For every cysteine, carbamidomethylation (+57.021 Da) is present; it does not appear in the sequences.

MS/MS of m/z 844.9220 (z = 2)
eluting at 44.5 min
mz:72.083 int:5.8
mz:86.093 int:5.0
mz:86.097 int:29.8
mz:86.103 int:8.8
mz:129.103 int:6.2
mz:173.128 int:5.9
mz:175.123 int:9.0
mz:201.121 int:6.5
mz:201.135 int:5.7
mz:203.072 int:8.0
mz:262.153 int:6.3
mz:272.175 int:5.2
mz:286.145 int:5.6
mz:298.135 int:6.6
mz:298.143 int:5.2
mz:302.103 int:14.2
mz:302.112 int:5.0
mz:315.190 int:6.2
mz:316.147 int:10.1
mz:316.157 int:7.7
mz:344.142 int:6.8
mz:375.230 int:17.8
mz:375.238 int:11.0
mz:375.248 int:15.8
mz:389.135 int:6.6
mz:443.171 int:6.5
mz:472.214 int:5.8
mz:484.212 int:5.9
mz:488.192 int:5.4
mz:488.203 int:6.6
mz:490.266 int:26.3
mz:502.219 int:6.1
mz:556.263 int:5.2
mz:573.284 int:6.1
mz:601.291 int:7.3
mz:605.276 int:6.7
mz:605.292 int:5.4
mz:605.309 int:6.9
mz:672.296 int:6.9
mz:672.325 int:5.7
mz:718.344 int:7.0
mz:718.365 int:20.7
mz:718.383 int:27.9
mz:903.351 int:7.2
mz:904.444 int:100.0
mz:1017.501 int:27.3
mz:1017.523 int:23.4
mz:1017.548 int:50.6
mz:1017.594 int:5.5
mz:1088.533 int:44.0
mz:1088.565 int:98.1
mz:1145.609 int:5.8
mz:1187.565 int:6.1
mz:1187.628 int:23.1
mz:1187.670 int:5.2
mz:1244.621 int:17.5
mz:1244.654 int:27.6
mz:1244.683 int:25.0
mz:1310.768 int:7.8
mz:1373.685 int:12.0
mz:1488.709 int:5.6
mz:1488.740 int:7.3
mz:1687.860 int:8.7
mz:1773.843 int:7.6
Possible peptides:
1. LSDEGVAIWLDDLSR, probability 0.99
Formula: C74H117N19O26; Error: -7.3 ppm; Share of listed intensity explained: 53%; Bonds covered: 12 of 14; Source protein: Transaldolase (tal, A0A423V5Q9); Protein positions: 8-22; Precursor neutral mass: 1687.829 Da; Order not fixed by the main ion series: L1-S2, S14-R15
Interpreted peaks: 262.153 [y(2)]; 375.238 [y(3)]; 490.266 [y(4)]; 605.292 [y(5)]; 718.365 [y(6)]; 904.444 [y(7)]; 1017.548 [y(8)]; 1088.565 [y(9)]; 1187.628 [y(10)]; 1244.654 [y(11)]; 1373.685 [y(12)]; 1488.740 [y(13)]; 201.121 [b(2)]; 316.147 [b(3)]; 502.219 [b(5)]; 601.291 [b(6)]; 672.325 [b(7)]; 298.143 [b(3)-H2O]; 484.212 [b(5)-H2O]; 173.128 [a(2)]; 389.135 [int SDEG]; 72.083 [V immonium]; 86.097 [L/I immonium]

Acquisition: The sample derives from Streptomyces globisporus. Mycelium sonicated in ammonium bicarbonate, TCA/acetone precipitation, DTT reduction, iodoacetamide alkylation, trypsin/LysC digestion; microflow C18 LC (90 min gradient) on a TripleTOF 5600, positive ESI, data-dependent acquisition. The sample: material: mycelium; setting: rhizosphere isolate of wild medicinal plants; medium: ISP-4 broth; time: 3 days growth; extract: intracellular proteins, tryptic digest. Protein digestion was performed with trypsin. The experiment used TripleTOF 5600 as its mass spectrometer.